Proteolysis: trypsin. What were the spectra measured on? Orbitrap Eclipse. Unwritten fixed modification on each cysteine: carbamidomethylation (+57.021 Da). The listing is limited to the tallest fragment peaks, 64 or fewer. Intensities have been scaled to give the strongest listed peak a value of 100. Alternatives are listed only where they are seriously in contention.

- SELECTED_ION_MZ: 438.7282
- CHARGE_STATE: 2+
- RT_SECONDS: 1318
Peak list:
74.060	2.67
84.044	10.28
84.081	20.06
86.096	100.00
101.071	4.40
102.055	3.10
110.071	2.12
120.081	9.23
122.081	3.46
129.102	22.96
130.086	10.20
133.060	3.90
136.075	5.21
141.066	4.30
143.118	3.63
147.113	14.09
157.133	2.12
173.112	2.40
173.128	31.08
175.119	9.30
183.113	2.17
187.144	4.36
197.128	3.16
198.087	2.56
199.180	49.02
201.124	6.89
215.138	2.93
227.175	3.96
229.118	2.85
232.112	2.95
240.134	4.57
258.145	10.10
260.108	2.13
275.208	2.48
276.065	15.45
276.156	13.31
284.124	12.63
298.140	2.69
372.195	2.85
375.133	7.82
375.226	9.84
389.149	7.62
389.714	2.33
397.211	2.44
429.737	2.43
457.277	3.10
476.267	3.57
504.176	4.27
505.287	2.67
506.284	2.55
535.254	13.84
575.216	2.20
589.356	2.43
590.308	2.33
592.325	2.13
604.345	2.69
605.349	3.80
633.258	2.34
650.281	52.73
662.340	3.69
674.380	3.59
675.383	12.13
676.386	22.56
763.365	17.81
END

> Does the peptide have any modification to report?
No modifications to list.

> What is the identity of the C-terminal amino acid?
The residue is lysine (K).

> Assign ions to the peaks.
imm(E-H2O) 84.04, imm(K-NH3) 84.08, imm(L/I) 86.10, imm(E) 102.06, y1-H2O 129.10, y1-NH3 130.09, y1 147.11, a2 199.18, ID-CO internal 201.12, b2 227.18, ID internal 229.12, CV-CO internal 232.11, y2-H2O 258.15, CV internal 260.11, DC internal 276.07, y2 276.16, DCV internal 375.13, y3 375.23, IDC internal 389.15, DCVE internal 504.18, y4 535.25, y5-NH3 633.26, y5 650.28, y6 763.37

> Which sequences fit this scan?
1. LIDCVEK 99%